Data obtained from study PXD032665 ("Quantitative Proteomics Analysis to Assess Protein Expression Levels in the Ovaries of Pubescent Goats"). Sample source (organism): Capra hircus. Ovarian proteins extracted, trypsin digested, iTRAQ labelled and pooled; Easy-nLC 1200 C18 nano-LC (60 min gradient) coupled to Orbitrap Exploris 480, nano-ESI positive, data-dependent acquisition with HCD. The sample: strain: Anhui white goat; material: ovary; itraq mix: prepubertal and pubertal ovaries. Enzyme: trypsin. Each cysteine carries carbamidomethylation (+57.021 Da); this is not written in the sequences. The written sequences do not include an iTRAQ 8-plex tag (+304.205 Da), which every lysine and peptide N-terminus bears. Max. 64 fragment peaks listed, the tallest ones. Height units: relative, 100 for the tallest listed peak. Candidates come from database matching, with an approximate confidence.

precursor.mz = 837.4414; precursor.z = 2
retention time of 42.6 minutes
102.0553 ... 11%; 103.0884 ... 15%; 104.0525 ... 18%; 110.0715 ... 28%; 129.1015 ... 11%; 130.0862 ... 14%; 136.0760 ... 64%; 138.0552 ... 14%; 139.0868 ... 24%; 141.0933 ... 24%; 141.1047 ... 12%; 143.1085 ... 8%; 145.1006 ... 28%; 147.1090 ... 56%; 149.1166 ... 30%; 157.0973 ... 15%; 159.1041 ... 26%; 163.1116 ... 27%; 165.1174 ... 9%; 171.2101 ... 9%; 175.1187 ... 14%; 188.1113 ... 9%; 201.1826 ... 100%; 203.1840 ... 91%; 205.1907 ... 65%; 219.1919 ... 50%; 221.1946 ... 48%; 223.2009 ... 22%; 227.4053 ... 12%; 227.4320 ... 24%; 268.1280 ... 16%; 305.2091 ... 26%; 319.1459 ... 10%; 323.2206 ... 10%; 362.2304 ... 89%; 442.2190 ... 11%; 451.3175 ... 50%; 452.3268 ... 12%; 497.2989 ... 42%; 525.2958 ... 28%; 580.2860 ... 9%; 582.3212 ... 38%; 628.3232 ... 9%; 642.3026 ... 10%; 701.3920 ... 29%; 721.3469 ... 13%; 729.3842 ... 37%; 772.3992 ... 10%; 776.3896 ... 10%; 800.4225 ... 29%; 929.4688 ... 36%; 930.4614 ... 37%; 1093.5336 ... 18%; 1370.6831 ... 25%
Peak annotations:
* 102.06 = imm(E)
* 104.05 = imm(M)
* 136.08 = imm(Y)
* 305.21 = tag ion
* 362.23 = b(1)
* 451.32 = y(1)
* 497.30 = a(2)
* 525.30 = b(2)
* 582.32 = b(3)
* 701.39 = a(4)
* 729.38 = b(4)
* 800.42 = b(5)
* 929.47 = b(6)
Top candidate: GYGFAEYMK (0.99)
Modified residues: only the fixed ones; Calculated mass: 1672.8744 Da; Intensity explained: 34%; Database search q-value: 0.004